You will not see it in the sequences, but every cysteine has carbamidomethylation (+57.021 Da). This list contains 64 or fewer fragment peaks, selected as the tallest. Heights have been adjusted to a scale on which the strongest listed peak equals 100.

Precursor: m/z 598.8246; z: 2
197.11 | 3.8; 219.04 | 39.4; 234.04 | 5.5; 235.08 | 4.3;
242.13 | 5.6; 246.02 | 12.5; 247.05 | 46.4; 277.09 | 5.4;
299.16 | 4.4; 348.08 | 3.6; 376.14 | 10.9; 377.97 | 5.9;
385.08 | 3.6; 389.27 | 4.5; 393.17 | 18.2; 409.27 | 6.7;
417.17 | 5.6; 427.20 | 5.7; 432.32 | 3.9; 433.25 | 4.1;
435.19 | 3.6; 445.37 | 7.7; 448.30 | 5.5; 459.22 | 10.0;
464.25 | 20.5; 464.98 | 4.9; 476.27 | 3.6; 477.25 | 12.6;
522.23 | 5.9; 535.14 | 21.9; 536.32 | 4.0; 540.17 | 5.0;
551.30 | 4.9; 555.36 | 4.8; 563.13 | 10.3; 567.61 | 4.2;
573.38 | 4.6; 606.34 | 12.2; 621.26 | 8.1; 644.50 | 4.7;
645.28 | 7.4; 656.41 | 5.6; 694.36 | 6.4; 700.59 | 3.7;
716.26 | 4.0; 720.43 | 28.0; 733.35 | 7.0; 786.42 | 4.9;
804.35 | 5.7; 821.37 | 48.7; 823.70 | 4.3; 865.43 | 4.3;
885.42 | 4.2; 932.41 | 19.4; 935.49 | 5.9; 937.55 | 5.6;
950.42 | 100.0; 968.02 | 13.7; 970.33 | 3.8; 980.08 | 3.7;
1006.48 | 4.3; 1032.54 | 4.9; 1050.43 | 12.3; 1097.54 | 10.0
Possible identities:
* VFQ[Deamidated]TNAAAFVK: very strong
Calculated mass: 1195.6237 Da | Bond coverage: 10 of 10 | Protein match: IgE-dependent histamine-releasing factor, putative (CGC20_12155, A0A3S7WYJ2) | Organism: Leishmania donovani | Precursor neutral mass: 1195.635 Da | Residues whose order the peaks leave open: none
Ions assigned: y2 +VK 246.02, y3 +F 393.17, y4 +A 464.25, y5 +A 535.14, y6 +A 606.34, y7 +N 720.43, y8 +T 821.37, y9 +Q[Deamidated] 950.42, y10 +F 1097.54, b2 +VF 247.05, b3 +Q[Deamidated] 376.14, b4 +T 477.25, b7 +NAA 733.35, b10 +AFV 1050.43, y9-H2O 932.41, b4-H2O 459.22, b6-NH3 645.28, b7-NH3 716.26, b8-H2O 786.42, b10-H2O 1032.54, a2 219.04, a3 348.08, a5 563.13, y5 M+1 536.32

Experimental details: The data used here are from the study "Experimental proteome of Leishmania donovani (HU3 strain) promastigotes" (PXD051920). The origin of the sample is Leishmania donovani. Conditions of this sample: strain: HU3; material: promastigote cells; time: mid-logarithmic growth phase; medium: RPMI with 10% fetal bovine serum and hemin. Protein cleavage by trypsin. The peptides were measured on LTQ Orbitrap Velos. Expect fragment mass errors of up to 0.5 m/z.